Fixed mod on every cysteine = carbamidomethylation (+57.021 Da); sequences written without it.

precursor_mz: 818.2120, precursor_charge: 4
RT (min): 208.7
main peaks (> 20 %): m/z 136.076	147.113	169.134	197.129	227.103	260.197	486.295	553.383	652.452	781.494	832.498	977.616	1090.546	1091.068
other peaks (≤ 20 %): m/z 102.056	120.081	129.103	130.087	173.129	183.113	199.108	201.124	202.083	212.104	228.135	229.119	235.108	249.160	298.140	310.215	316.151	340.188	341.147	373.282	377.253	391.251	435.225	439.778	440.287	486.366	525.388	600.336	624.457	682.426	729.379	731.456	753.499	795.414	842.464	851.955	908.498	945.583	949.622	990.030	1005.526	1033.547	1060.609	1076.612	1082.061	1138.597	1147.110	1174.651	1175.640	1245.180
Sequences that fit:
- VRALLVEPVINSYLLAERDLYLENPEIK | very strong, 99%
Mods: none
Precursor mass error: +3.6 ppm
Intensity explained: 79%
From protein: Protein-glutamine gamma-glutamyltransferase 2 (TGM2, P21980)
Position in protein: 563-590
Taxon: Homo sapiens
Residues whose order the peaks leave open: V1-L5, I10-N11, A16-D19, P25-E26
Ions assigned: {"y1": 147.113, "y2": 260.197, "y4": 486.295, "y5": 600.336, "y6": 729.379, "y7": 842.464, "y8": 1005.526, "y13++": 795.414, "y14++": 851.955, "y15++": 908.498, "y16++": 990.030, "y17++": 1033.547, "y19++": 1147.110, "y21++": 1245.180, "b5": 553.383, "b6": 652.452, "b7": 781.494, "b7++": 391.251, "b8++": 439.778, "b9": 977.616, "b19++": 1076.612, "y1-H2O": 129.103, "y1-NH3": 130.087, "y18-NH3++": 1082.061, "y19-NH3++": 1138.597, "b15-NH3++": 832.498, "a5": 525.388, "a6": 624.457, "a7": 753.499, "a9": 949.622, "int PV-CO": 169.134, "int PV": 197.129, "int EP-CO": 199.108, "int VE-CO": 201.124, "int NS": 202.083, "int NP": 212.104, "int EP": 227.103, "int IN": 228.135, "int VE": 229.119, "int PVI": 310.215, "int PEI": 340.188, "int ENP": 341.147, "imm(E)": 102.056, "imm(Y)": 136.076}

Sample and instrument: The sample originates from Homo sapiens. Sample details: method: Q Exactive, LC-MS/MS. Proteins were subjected to digestion with trypsin. How were the ions fragmented? By HCD.